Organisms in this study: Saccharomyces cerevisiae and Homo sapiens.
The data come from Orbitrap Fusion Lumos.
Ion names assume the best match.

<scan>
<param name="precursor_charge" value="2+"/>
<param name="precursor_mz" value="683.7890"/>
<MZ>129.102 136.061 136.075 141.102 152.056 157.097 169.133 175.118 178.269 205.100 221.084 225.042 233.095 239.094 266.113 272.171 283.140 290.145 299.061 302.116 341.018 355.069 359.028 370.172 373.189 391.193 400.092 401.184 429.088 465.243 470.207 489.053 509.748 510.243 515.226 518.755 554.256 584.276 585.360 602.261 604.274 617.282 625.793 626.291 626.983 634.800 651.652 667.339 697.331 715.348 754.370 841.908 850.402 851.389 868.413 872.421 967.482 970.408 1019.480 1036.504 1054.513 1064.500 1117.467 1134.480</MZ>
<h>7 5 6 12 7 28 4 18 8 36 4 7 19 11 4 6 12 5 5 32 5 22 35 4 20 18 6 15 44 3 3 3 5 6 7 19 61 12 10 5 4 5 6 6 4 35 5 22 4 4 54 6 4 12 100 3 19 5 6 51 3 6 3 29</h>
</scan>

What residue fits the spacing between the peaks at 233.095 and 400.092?
The gap equals 166.997 and corresponds to serine (S) with phosphorylation, which has a residue mass of 166.998.

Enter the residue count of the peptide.
It contains 11 residues.

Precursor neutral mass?
1365.563 Da; that is (m/z − 1.00728) times 2.

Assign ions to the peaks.
868.413	y7
554.256	y4
754.370	y6
1036.504	y9-H3PO4
205.100	a2
634.800	precursor-H3PO4++
302.116	b3-H3PO4
1134.480	y9
667.339	y5
518.755	y9-H3PO4++
233.095	b2
967.482	y8
391.193	y3
175.118	y1
401.184	b4-H3PO4
851.389	y7-NH3
584.276	y10-H3PO4++
515.226	b5-H3PO4
400.092	b3
136.075	Y immonium
290.145	y2
602.261	b6-H3PO4
850.402	y7-H2O
715.348	b7-H3PO4

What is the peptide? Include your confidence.
* TMS(+79.97)VNSIYTDR (99%)

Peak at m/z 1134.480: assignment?
m/z 1134.480: y9, the last 9 residues (SVNSIYTDR), charge 1+.

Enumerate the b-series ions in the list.
b2 and b3.

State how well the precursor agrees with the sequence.
The theoretical m/z is 683.7891, which gives an error of -0.1 ppm.